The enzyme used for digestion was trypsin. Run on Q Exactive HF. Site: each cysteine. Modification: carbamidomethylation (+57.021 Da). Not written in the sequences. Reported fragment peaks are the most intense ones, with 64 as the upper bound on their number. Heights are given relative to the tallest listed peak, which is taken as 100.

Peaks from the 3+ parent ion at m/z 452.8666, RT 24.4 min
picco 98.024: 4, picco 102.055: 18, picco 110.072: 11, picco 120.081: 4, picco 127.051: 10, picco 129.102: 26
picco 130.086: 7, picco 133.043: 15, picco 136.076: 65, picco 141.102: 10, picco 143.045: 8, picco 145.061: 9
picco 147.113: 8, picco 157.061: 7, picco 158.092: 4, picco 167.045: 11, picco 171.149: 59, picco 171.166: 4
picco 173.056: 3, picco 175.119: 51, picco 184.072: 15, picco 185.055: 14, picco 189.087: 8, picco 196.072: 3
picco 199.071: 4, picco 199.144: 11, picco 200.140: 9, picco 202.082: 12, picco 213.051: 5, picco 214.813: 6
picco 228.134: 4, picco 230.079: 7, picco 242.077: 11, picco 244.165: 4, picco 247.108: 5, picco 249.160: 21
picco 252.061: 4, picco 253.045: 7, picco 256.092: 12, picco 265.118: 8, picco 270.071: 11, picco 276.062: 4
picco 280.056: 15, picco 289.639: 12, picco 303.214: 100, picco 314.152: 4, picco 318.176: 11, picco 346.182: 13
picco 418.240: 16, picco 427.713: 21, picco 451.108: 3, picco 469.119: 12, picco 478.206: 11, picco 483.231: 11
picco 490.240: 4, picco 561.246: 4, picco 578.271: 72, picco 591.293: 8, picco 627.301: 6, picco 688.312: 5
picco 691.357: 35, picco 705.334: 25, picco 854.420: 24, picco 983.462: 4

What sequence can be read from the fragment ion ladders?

The precursor is at m/z 452.8666, its charge is 3+, and its neutral mass is 1355.578 Da.

Take water plus a proton (19.018) as the start and read the y series from the C-terminus:
y1 175.119: +156.101 = R
y2 303.214: +128.095 = K
y3 418.240: +115.026 = D
y4 578.271: +160.031 = C(+57.02)
y5 691.357: +113.086 = L/I
y6 854.420: +163.063 = Y
y7 983.462: +129.042 = E
What is left from the last y ion to MH+: 373.12 = an unassigned stretch

That gives [373.12]EYLCDKR; these steps do not settle the rest. L stands for leucine or isoleucine, which have the same mass.

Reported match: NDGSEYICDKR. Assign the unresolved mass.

- NDGS: calculated 373.123, observed 373.12
The peptide's calculated mass is 1355.578 Da.

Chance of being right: 0.99
Peak annotations: 303.21 y2; 578.27 y4; 136.08 immonium Y; 175.12 y1; 691.36 y5; 854.42 y6; 427.71 y6^2; 102.06 immonium E; 418.24 y3; 133.04 immonium C(cam); 346.18 y5^2; 289.64 y4^2; 202.08 a2; 270.07 b3-NH3; 483.23 y7-H2O^2; 127.05 GS-H2O internal; 145.06 GS internal; 230.08 b2; 213.05 b2-NH3; 276.06 CD internal; 158.09 y1-NH3; 561.25 y4-NH3; 983.46 y7; 173.06 DG internal